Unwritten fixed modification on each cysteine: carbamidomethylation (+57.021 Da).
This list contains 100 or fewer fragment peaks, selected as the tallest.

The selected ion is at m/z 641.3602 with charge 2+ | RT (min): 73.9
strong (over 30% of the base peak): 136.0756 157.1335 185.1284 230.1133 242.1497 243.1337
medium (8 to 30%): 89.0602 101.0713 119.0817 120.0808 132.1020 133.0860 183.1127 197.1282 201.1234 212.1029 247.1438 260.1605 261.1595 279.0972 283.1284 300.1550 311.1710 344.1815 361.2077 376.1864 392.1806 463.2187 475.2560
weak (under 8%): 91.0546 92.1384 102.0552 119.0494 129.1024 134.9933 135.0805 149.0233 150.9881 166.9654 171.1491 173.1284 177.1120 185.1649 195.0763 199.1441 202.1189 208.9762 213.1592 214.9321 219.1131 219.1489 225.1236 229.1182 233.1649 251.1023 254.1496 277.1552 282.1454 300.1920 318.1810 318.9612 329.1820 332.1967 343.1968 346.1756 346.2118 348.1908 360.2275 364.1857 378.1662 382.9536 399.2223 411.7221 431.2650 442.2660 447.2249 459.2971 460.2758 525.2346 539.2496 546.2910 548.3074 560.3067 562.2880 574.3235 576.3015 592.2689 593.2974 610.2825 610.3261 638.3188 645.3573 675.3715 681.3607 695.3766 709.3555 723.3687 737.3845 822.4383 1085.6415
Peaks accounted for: y1 = 132.1020 | y2 = 260.1605 | y3 = 361.2077 | y4 = 460.2758 | b2 = 185.1284 | b3 = 348.1908 | b4 = 463.2187 | b5 = 576.3015 | b6 = 723.3687 | b7 = 822.4383 | y2-H2O = 242.1497 | y2-NH3 = 243.1337 | y3-H2O = 343.1968 | y3-NH3 = 344.1815 | y4-H2O = 442.2660 | a2 = 157.1335 | a5 = 548.3074 | a6 = 695.3766 | internal VV-CO = 171.1491 | internal VT-CO = 173.1284 | internal VT-H2O = 183.1127 | internal VV = 199.1441 | internal VT = 201.1234 | internal TQ-CO = 202.1189 | internal TQ-H2O = 212.1029 | internal FV-CO = 219.1489 | internal DI = 229.1182 | internal TQ = 230.1133 | internal IF-CO = 233.1649 | internal FV = 247.1438 | internal YD-CO = 251.1023 | internal IF = 261.1595 | internal IY = 277.1552 | internal YD = 279.0972 | internal VVT = 300.1920 | internal VTQ-H2O = 311.1710 | internal VTQ = 329.1820 | internal FVV = 346.2118 | internal IFV = 360.2275 | internal DIF = 376.1864 | internal IYD = 392.1806 | internal IFVV = 459.2971 | internal DIFV = 475.2560 | internal YDIF = 539.2496 | Imm-Q = 101.0713 | Imm-F = 120.0808 | Imm-Y = 136.0756
Top hit: AIYDIFVVTQL
Confidence in the match: very high
Alternatives: none
Modified residues: none | Monoisotopic mass: 1280.7016 Da | Explained intensity: 74% | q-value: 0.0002 | Measured neutral mass: 1280.706 Da | Order not shown by the fragments: A1-I2

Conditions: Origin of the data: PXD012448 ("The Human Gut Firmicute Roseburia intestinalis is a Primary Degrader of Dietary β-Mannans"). Derived from Roseburia intestinalis L1-82. Sample details: strain: L1-82; genome: PRJNA30005; medium: YCFA with 0.5% acetylated galactoglucomannan; time: mid-exponential phase. Proteins were subjected to digestion with trypsin. The peptide ions were fragmented by HCD; the mass spectrometer was Q Exactive.